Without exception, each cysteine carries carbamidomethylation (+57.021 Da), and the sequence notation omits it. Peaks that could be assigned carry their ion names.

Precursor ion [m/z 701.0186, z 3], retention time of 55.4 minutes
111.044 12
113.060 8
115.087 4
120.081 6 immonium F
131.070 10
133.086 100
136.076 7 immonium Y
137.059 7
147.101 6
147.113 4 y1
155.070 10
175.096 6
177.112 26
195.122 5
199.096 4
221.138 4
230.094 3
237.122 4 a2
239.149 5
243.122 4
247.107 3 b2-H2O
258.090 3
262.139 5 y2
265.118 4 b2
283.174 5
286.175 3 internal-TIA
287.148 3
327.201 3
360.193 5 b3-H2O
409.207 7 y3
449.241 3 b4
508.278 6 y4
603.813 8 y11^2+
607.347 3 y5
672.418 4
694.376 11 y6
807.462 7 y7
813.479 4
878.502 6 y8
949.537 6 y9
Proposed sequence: YTIAMLSDPCAALSVVFDK (99%)
Molecular formula: C94H149N21O29S2
Monoisotopic mass: 2100.0272 Da
Intensity explained: 29%
Backbone bonds with an ion: 12 of 18
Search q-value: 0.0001
Observed mass: 2100.034 Da
Order taken from the database: Y1-T2, I3-A4, M5-D8, P9-C10

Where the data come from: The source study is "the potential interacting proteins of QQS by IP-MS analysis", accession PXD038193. Organism: Arabidopsis thaliana. Enzyme used for proteolysis: trypsin. Peptides were fragmented with HCD and the spectra were recorded on LTQ.